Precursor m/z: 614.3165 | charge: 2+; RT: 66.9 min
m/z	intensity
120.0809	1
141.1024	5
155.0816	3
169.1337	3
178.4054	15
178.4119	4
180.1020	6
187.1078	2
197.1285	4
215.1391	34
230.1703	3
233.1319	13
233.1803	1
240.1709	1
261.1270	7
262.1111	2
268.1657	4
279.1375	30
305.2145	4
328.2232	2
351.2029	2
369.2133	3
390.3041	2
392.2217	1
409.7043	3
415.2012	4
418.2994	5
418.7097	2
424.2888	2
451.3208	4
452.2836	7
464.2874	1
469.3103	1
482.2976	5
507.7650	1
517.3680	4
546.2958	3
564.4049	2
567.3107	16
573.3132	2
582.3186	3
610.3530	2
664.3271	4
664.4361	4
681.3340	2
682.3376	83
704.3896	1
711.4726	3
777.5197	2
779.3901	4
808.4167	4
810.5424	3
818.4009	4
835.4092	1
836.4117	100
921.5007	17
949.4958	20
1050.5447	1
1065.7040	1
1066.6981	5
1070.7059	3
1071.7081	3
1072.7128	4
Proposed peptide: [TMTpro]-FDDPGLM[Oxidation]L 99%
Modifications: a TMTpro tag on the N-terminus and oxidation on M7
Elemental formula: C49[13C]7H87N9[15N]2O17S
Mass error: +0.6 ppm
Species: Homo sapiens
Cleavage: one end was not made by the enzyme
Order taken from the database: M7-L8
Peaks accounted for: [(836.4117, "b5"), (682.3376, "b3"), (215.1391, "y2-CH4SO"), (279.1375, "y2"), (949.4958, "b6"), (921.5007, "a6"), (567.3107, "b2"), (261.1270, "y2-H2O"), (452.2836, "b1"), (482.2976, "y5-CH4SO"), (808.4167, "a5"), (818.4009, "b5-H2O"), (664.3271, "b3-H2O"), (268.1657, "internal PGL"), (779.3901, "b4"), (415.2012, "internal PGLM[Oxidation]"), (305.2145, "intact tag"), (582.3186, "precursor-CH4SO++"), (546.2958, "y5"), (155.0816, "internal PG"), (328.2232, "y3-CH4SO"), (424.2888, "a1"), (392.2217, "y3"), (120.0809, "F immonium")]

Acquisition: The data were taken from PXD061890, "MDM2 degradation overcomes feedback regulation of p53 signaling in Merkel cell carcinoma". The specimen is from Homo sapiens. enzyme=trypsin. Recorded with HCD fragmentation (instrument: Orbitrap Fusion Lumos).